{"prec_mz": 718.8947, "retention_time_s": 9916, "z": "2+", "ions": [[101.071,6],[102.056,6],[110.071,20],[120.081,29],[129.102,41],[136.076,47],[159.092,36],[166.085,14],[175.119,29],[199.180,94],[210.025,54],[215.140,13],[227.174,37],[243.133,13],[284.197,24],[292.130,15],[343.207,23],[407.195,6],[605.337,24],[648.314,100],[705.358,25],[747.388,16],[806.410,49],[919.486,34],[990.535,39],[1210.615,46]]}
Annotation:
y3 +MEK: 407.195
y7: 705.358
y8 +T: 806.410
y9 +L: 919.486
y10 +A: 990.535
y12 +GY: 1210.615
b2 +LL: 227.174
b3 +G: 284.197
y1-H2O: 129.102
a2: 199.180
int LT: 215.140
int GYA: 292.130
immonium E: 102.056
immonium Y: 136.076
Peptide matches:
1) LLGYALTGAAVMEK [near certain]
Molecular formula: C65H109N15O19S; Theoretical neutral mass: 1435.7745 Da; Precursor error: +0.3 ppm; Bonds covered: 7 of 13; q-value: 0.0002; Residues the ladder does not order: G8-V11, M12-K14

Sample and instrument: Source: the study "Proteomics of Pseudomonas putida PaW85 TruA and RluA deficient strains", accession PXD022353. The sample originates from Pseudomonas putida KT2440. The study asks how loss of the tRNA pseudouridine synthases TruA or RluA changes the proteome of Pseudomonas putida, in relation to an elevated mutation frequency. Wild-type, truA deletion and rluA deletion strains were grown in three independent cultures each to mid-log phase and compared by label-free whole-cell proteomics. Conditions of this sample: strain: PaW85 (KT2440 isogenic); material: whole cells; genotype: truA deletion; medium: M9 glucose + casamino acids; time: mid-log phase. Enzymatic digestion was performed using trypsin. Instrument for these spectra: LTQ Orbitrap XL.